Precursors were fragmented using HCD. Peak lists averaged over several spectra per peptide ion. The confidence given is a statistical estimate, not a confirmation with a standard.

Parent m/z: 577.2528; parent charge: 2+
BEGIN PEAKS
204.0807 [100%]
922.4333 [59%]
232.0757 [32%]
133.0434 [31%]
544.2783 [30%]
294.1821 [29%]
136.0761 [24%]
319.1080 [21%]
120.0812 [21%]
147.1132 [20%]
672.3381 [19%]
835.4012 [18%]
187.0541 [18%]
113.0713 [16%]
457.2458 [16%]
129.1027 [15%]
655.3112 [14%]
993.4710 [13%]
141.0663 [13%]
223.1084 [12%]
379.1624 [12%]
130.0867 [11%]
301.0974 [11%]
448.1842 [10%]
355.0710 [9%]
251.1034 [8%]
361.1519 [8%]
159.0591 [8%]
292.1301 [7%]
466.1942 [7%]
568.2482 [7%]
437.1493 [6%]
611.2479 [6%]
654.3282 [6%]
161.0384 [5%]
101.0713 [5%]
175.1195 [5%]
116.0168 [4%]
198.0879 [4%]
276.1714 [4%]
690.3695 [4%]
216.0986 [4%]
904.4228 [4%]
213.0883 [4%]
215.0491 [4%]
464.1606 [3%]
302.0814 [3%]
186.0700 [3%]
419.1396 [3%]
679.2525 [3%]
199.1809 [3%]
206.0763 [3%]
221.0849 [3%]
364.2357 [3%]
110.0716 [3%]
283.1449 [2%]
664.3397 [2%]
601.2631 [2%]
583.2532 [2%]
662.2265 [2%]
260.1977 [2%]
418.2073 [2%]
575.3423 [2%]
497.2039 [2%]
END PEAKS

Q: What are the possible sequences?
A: C(cam)ASYQSYFK
Posterior probability: 99%

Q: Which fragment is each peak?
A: {"147.1132": "y1", "294.1821": "y2", "457.2458": "y3", "544.2783": "y4", "672.3381": "y5", "835.4012": "y6", "418.2073": "y6(2+)", "922.4333": "y7", "993.4710": "y8", "232.0757": "b2", "319.1080": "b3", "129.1027": "y1-H2O", "130.0867": "y1-NH3", "276.1714": "y2-H2O", "654.3282": "y5-H2O", "655.3112": "y5-NH3", "904.4228": "y7-H2O", "301.0974": "b3-H2O", "464.1606": "b4-H2O", "679.2525": "b6-H2O", "133.0434": "a1", "204.0807": "a2", "568.2482": "p-H2O(2+)", "198.0879": "int. QS-H2O", "216.0986": "int. QS", "223.1084": "int. SY-CO", "251.1034": "int. SY", "292.1301": "int. YQ", "361.1519": "int. SYQ-H2O", "379.1624": "int. SYQ", "466.1942": "int. SYQS", "101.0713": "imm Q", "120.0812": "imm F", "136.0761": "imm Y"}

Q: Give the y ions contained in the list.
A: y1, y2, y3, y4, y5, y6, y7 and y8.

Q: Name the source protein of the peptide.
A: Keratin, type I cuticular Ha3-I (KRT33A, O76009), residues 100 to 108.

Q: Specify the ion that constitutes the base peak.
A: The signal at m/z 204.0807 is annotated a2: the first 2 residues (CA), charge 1+, minus CO.